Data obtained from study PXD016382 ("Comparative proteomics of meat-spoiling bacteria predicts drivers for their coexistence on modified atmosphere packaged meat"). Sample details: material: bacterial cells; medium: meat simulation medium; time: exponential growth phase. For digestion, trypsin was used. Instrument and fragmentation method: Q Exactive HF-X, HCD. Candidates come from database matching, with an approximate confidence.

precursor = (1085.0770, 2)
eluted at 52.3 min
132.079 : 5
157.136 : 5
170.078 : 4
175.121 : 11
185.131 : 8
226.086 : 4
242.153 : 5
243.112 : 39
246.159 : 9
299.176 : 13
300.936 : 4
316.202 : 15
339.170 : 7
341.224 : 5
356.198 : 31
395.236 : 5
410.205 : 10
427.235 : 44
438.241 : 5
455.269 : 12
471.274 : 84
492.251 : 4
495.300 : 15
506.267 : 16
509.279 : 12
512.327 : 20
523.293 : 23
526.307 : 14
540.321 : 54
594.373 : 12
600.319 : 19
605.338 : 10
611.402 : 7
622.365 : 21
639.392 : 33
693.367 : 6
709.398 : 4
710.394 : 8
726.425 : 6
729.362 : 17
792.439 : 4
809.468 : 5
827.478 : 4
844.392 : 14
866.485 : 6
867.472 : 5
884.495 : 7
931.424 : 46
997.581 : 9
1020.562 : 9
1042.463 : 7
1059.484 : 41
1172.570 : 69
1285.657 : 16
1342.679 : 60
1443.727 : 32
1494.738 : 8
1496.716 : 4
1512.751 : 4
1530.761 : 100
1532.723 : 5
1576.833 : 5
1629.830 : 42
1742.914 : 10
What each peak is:
y1: 175.121
y2: 246.159
y4: 471.274
y5: 600.319
y6: 729.362
y7: 844.392
y8: 931.424
y9: 1059.484
y10: 1172.570
y11: 1285.657
y12: 1342.679
y13: 1443.727
y14: 1530.761
y15: 1629.830
y16: 1742.914
b2: 185.131
b3: 299.176
b4: 427.235
b5: 540.321
b6: 639.392
b7: 726.425
b8: 827.478
b9: 884.495
b10: 997.581
y9-NH3: 1042.463
y14-H2O: 1512.751
b4-NH3: 410.205
b5-NH3: 523.293
b6-NH3: 622.365
b7-NH3: 709.398
b8-H2O: 809.468
b9-H2O: 866.485
b9-NH3: 867.472
a2: 157.136
a5: 512.327
internal-QL: 242.153
internal-NQ: 243.112
internal-QLV: 341.224
internal-LNQ: 356.198
internal-NQLV: 455.269
Ranking:
* ALNQLVSTGILQSDEEPQAR: 99%
Formula: C91H153N27O34
Intensity explained: 83%
Bond coverage: 17 of 19
Stretches of unproven order: A1-L2, P17-Q18